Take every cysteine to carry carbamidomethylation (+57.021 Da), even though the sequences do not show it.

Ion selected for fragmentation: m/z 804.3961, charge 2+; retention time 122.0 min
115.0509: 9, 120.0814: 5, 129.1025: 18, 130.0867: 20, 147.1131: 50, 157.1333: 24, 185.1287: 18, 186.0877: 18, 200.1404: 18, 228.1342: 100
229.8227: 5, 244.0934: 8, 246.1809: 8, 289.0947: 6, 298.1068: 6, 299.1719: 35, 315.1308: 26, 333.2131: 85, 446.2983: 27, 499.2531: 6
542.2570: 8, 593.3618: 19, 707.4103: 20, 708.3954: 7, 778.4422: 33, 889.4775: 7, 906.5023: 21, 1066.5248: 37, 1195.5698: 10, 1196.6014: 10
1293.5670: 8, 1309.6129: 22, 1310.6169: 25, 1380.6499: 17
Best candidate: [Carbamyl]-AIANECQANFISVK
Chance of being right: 85%
PTMs: carbamylation on the N-terminus | Formula: C68H110N20O23S | Calculated monoisotopic mass: 1606.7773 Da | Precursor error: +0.2 ppm | Intensity explained: 94% | Cleavages seen: 13 of 13 | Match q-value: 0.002 | Order not fixed by the main ion series: none
Explained peaks: b(2)+ = 228.1342, y(3)+ = 333.2131, y(1)+ = 147.1131, y(9)+ = 1066.5248, b(3)+ = 299.1719, y(7)+ = 778.4422, y(4)+ = 446.2983, internal ANE = 315.1308, y(11)+ isotope = 1310.6169, internal IA-CO = 157.1333, y(11)+ = 1309.6129, y(8)+ = 906.5023, y(1)-NH3+ = 130.0867, y(6)+ = 707.4103, y(5)+ = 593.3618, a(2)+ = 200.1404, y(1)-H2O+ = 129.1025, internal IA = 185.1287, internal AN = 186.0877, y(12)+ = 1380.6499, y(10)+ = 1195.5698, b(1)+ = 115.0509, b(5)+ = 542.2570, internal NE = 244.0934, y(2)+ = 246.1809, y(8)-NH3+ = 889.4775, internal CQ = 289.0947, F immonium = 120.0814

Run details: The peptides come from proteins digested with trypsin. Mass spectrometer: Q Exactive.